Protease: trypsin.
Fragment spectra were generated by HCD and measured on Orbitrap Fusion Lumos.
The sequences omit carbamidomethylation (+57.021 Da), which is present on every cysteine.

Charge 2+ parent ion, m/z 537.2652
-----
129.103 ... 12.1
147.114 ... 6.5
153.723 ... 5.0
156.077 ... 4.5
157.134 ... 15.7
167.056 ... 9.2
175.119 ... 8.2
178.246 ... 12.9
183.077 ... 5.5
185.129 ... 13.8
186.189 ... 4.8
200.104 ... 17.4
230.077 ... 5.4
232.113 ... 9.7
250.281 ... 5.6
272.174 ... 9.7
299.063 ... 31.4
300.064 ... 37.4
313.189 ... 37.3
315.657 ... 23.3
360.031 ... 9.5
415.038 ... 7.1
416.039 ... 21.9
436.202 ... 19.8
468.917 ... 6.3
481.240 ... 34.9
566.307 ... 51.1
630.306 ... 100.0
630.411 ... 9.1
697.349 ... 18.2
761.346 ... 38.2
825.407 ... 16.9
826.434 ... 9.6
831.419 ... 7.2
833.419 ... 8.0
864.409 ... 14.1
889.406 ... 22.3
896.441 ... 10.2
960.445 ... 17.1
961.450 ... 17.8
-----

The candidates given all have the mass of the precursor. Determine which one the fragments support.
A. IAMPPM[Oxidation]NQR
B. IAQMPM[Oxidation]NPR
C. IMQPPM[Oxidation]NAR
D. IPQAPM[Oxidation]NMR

B - IAQMPM[Oxidation]NPR. Number of matched b and y ions: 4 for A, 9 for B, 2 for C and 2 for D.

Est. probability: 0.99
Fragment ions:
175.119  y(1)
272.174  y(2)
630.306  y(5)
315.657  y(5)++
761.346  y(6)
889.406  y(7)
960.445  y(8)
185.129  b(2)
313.189  b(3)
566.307  y(5)-CH4SO
697.349  y(6)-CH4SO
825.407  y(7)-CH4SO
896.441  y(8)-CH4SO
157.134  a(2)
961.450  y(8) isotope